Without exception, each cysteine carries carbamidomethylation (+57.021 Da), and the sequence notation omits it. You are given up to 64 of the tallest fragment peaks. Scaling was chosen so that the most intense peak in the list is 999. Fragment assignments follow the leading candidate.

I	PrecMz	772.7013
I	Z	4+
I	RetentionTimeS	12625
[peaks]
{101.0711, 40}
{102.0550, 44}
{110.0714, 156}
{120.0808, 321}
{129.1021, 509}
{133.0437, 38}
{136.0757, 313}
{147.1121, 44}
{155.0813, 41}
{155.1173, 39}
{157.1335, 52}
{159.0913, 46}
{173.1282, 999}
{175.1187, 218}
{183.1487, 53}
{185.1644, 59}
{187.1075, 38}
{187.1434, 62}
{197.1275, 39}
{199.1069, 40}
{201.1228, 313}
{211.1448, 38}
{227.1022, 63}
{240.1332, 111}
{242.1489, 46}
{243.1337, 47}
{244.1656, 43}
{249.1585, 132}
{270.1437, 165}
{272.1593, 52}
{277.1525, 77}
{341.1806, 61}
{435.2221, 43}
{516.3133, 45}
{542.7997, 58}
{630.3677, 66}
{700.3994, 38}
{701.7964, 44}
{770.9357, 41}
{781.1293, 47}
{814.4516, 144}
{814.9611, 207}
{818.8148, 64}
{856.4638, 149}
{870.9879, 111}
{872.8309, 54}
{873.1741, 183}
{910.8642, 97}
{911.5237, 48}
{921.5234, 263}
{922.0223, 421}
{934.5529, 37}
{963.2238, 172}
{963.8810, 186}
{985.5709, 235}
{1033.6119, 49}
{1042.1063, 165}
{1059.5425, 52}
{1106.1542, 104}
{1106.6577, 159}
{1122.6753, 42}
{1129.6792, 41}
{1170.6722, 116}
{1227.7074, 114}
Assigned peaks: 175.12 y1+; 516.31 y4+; 1059.54 y10+; 770.94 y14++; 814.45 y15++; 870.99 y16++; 921.52 y17++; 985.57 y18++; 1042.11 y19++; 1106.15 y20++; 1170.67 y21++; 872.83 y23+++; 963.22 y26+++; 201.12 b2+; 1033.61 y19-NH3++; 270.14 b3-H2O+; 341.18 b4-H2O+; 173.13 a2+; 243.13 internal-LE; 249.16 internal-IY-CO; 272.16 internal-LSA; 277.15 internal-IY; 435.22 internal-SAIY; 101.07 imm(Q); 102.06 imm(E); 136.08 imm(Y); 922.02 y17++ 13C; 1106.66 y20++ 13C
First choice: SLSAIYLEKLKTISLVIRGTQGAEEVLR, probability 90%
Mods: none | Molecular formula: C138H239N37O42 | Matched intensity: 59% | Backbone bonds with an ion: 13 of 27 | Neutral mass: 3086.776 Da

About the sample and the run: The sample material stems from Homo sapiens. Proteome profiling of primary human dermal fibroblasts and endothelial cells stimulated with interleukin 1-beta, fractionated into secreted, cytoplasmic and nuclear proteins, to define cell type-specific inflammatory signatures. This dataset holds the nuclear protein fraction of stimulated fibroblasts only. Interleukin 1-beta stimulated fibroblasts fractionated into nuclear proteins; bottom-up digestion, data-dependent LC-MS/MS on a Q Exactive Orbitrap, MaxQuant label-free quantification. Conditions of this sample: material: fibroblast cells; treatment: interleukin 1-beta; extract: nuclear protein fraction; method: data-dependent LC-MS/MS, Q Exactive, label-free. Digestion enzyme: trypsin. Note that fragmentation was by HCD.